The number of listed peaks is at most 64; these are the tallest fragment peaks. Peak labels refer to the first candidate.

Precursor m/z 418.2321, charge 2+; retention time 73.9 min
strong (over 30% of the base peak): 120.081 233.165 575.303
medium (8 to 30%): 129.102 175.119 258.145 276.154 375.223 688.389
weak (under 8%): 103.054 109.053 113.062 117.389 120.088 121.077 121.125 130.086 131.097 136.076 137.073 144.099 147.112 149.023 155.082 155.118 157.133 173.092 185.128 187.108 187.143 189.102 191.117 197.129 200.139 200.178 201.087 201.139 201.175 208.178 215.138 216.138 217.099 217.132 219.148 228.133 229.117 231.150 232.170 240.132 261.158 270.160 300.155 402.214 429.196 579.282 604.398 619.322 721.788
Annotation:
immonium F	120.081
a2+	233.165
y5+	575.303
y1-H2O+	129.102
y2+	276.154
y2-H2O+	258.145
y6+	688.389
y3+	375.223
y1+	147.112
int. AE	201.087
y1-NH3+	130.086
int. AEV	300.155
int. LA	185.128
int. AE-CO	173.092
b2+	261.158
int. LA-CO	157.133
int. AEVE	429.196
int. EV	229.117
Sequence: FLAEVEK [good]
Chemical formula: C39H62N8O12; Precursor error: +1.1 ppm; Matched intensity: 70%; Bonds covered: 5 of 6; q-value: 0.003; Source protein: Rhodanese domain-containing protein (LOC112293739, A9SIC2); Neutral mass: 834.450 Da; Order not fixed by the main ion series: A3-E4

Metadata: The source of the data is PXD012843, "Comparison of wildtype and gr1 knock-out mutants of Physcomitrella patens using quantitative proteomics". Species sampled: Physcomitrium patens. Sample details: material: protonema; treatment: low light; mixed genotypes: wild type background (plastid roGFP2 sensor line) and gr1 knockout. The peptides come from proteins digested with trypsin. The spectra come from Q Exactive, and fragmentation was by HCD.